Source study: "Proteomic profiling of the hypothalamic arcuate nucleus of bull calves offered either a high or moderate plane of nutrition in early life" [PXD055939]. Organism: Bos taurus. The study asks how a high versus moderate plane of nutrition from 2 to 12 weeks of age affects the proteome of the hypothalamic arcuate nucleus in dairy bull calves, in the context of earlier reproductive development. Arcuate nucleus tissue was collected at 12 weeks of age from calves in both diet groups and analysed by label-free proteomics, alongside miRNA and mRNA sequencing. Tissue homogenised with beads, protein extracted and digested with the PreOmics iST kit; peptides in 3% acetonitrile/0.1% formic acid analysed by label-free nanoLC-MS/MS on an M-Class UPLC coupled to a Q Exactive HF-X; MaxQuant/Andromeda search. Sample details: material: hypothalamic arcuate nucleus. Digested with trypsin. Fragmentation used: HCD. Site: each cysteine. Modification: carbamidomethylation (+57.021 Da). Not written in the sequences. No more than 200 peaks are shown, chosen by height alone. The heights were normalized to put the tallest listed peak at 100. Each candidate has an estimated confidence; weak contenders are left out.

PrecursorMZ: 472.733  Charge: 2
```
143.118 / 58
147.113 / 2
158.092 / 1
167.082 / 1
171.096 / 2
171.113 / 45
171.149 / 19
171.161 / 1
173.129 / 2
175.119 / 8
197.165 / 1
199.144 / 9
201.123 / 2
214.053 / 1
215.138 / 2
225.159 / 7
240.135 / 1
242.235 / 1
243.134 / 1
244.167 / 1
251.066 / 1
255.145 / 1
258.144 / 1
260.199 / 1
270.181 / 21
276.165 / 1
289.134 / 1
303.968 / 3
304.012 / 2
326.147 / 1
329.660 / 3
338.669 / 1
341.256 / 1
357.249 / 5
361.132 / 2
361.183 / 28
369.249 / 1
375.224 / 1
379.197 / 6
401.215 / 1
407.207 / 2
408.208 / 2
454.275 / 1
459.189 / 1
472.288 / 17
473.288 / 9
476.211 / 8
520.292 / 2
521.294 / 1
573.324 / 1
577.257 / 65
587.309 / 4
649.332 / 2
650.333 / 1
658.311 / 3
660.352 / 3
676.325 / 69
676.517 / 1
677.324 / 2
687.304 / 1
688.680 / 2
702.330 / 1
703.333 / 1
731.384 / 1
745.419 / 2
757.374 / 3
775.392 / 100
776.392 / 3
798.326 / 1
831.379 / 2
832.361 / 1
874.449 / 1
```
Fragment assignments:
ion	m/z
y1	147.11
y3	375.22
y5	587.31
y6	702.33
y7	831.38
b2	243.13
y2-H2O	258.14
a2	215.14
y6 M+1	703.33
Sequence: IEDPDVEK 90%
PTMs: none
Molecular formula: C40H65N9O17
Calculated monoisotopic mass: 943.4498 Da
Cleavages seen: 5 of 7
Protein: Type II inositol 1,4,5-trisphosphate 5-phosphatase (INPP5B, A0A3Q1LUU0)
Taxon: Bos taurus
Residues whose order the peaks leave open: P4-D5, V6-E7
Looks chimeric with: AVVVTDGER (2+, m/z 473.25): b2 171.11, y1 175.12, b3 270.18, y3 361.18, b4 369.25, y4 476.21, y5 577.26, y6 676.33, y7 775.39